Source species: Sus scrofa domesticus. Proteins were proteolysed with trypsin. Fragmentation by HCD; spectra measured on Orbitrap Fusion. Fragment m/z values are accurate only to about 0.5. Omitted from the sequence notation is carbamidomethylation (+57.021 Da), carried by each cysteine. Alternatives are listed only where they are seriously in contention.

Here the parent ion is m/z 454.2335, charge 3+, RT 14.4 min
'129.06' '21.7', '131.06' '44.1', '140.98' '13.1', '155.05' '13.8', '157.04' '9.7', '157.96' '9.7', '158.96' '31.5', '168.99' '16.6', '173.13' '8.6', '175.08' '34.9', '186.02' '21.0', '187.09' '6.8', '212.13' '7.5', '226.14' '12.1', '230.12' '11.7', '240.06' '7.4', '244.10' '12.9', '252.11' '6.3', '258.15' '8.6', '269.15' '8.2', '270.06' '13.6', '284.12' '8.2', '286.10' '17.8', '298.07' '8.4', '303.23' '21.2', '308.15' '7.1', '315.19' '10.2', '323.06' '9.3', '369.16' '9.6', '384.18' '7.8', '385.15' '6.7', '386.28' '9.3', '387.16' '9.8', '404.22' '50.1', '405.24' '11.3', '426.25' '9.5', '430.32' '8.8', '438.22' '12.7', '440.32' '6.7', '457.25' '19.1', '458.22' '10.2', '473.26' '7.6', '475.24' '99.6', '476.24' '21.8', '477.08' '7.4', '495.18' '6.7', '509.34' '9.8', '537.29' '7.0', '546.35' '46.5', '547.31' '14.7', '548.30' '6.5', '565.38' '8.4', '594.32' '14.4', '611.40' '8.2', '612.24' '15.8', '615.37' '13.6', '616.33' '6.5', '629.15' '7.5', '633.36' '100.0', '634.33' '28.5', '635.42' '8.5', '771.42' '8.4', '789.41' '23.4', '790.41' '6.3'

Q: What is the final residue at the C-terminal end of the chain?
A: R, that is, arginine.

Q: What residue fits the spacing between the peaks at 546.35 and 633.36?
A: The match is serine (S): gap 87.01, residue mass 87.03.

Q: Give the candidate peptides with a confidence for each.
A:
1. ANEGTVGVSAATQR, 99%

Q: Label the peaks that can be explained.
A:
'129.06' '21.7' unassigned, '131.06' '44.1' unassigned, '140.98' '13.1' unassigned, '155.05' '13.8' unassigned, '157.04' '9.7' unassigned, '157.96' '9.7' unassigned, '158.96' '31.5' unassigned, '168.99' '16.6' unassigned, '173.13' '8.6' unassigned, '175.08' '34.9' y1, '186.02' '21.0' b2, '187.09' '6.8' unassigned, '212.13' '7.5' unassigned, '226.14' '12.1' unassigned, '230.12' '11.7' unassigned, '240.06' '7.4' unassigned, '244.10' '12.9' unassigned, '252.11' '6.3' unassigned, '258.15' '8.6' unassigned, '269.15' '8.2' unassigned, '270.06' '13.6' unassigned, '284.12' '8.2' unassigned, '286.10' '17.8' y2-NH3, '298.07' '8.4' b3-NH3, '303.23' '21.2' y2, '308.15' '7.1' unassigned, '315.19' '10.2' b3 or b7++, '323.06' '9.3' unassigned, '369.16' '9.6' unassigned, '384.18' '7.8' unassigned, '385.15' '6.7' unassigned, '386.28' '9.3' unassigned, '387.16' '9.8' y3-NH3, '404.22' '50.1' y3, '405.24' '11.3' y3 isotope, '426.25' '9.5' unassigned, '430.32' '8.8' unassigned, '438.22' '12.7' unassigned, '440.32' '6.7' unassigned, '457.25' '19.1' y4-H2O, '458.22' '10.2' unassigned, '473.26' '7.6' b5, '475.24' '99.6' y4, '476.24' '21.8' y4 isotope, '477.08' '7.4' unassigned, '495.18' '6.7' y10++, '509.34' '9.8' unassigned, '537.29' '7.0' unassigned, '546.35' '46.5' y5, '547.31' '14.7' y5 isotope, '548.30' '6.5' unassigned, '565.38' '8.4' unassigned, '594.32' '14.4' unassigned, '611.40' '8.2' unassigned, '612.24' '15.8' unassigned, '615.37' '13.6' unassigned, '616.33' '6.5' unassigned, '629.15' '7.5' b7, '633.36' '100.0' y6, '634.33' '28.5' y6 isotope, '635.42' '8.5' unassigned, '771.42' '8.4' unassigned, '789.41' '23.4' y8, '790.41' '6.3' y8 isotope

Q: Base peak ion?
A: Identity of m/z 633.36: y6 - the last 6 residues (SAATQR), charge 1+.